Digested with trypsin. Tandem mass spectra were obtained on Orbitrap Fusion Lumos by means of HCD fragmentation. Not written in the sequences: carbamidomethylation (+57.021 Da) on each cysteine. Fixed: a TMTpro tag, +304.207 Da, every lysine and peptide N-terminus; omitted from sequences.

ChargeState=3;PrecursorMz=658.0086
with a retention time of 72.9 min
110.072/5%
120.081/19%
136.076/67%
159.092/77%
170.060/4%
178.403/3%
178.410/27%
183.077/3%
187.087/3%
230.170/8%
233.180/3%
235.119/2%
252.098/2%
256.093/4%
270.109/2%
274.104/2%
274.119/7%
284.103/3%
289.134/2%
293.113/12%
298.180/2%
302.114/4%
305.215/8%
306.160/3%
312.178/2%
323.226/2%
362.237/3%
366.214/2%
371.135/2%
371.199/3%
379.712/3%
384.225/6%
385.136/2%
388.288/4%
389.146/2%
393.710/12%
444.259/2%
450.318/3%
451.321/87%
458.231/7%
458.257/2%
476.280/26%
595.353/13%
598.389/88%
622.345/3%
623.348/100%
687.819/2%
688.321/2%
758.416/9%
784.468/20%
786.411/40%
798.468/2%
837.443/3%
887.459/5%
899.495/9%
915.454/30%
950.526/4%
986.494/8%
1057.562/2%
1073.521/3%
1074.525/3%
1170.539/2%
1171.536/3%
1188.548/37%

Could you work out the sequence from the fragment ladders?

The precursor ion at m/z 658.0086 carries charge 3+, so its neutral mass is 1971.004 Da.

y-ion series, C-terminus onward, starting at 19.018 (water plus a proton):
y1 451.321: +432.303 = K(+304.21)
y2 598.389: +147.068 = F
y3 784.468: +186.079 = W
y4 899.495: +115.027 = D
y6 1057.562: +158.067 = a gap, perhaps A + S, or G + T
Mass difference, last y ion to MH+: 914.45 = a stretch of undetermined residues

Here is the b series, read from the N-terminus and starting from a proton (1.007):
b1 362.237: +361.230 = G with the terminal +304.21
b2 476.280: +114.043 = N
b3 623.348: +147.068 = F
b4 786.411: +163.063 = Y
b5 915.454: +129.043 = E
b6 986.494: +71.040 = A
b7 1073.521: +87.027 = S
b8 1188.548: +115.027 = D
Remainder from the last b ion to MH+ minus water: 765.45 = a stretch of undetermined residues

The matching peptide is GNFYEASDWFK; 1971.002 Da is its calculated mass.

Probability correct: 99%
Ion assignments: 120.081 = immonium F | 136.076 = immonium Y | 159.092 = immonium W | 256.093 = internal ASD-H2O | 274.104 = internal ASD | 274.119 = internal DW-CO | 293.113 = internal YE | 302.114 = internal DW | 305.215 = whole tag | 362.237 = b1 | 371.135 = internal SDW-H2O | 384.225 = y3-NH3++ | 389.146 = internal SDW | 451.321 = y1 | 476.280 = b2 | 595.353 = a3 | 598.389 = y2 | 623.348 = b3 | 758.416 = a4 | 784.468 = y3 | 786.411 = b4 | 887.459 = a5 | 899.495 = y4 | 915.454 = b5 | 986.494 = b6 | 1057.562 = y6 | 1073.521 = b7 | 1074.525 = b7 isotope | 1170.539 = b8-H2O | 1171.536 = b8-H2O isotope | 1188.548 = b8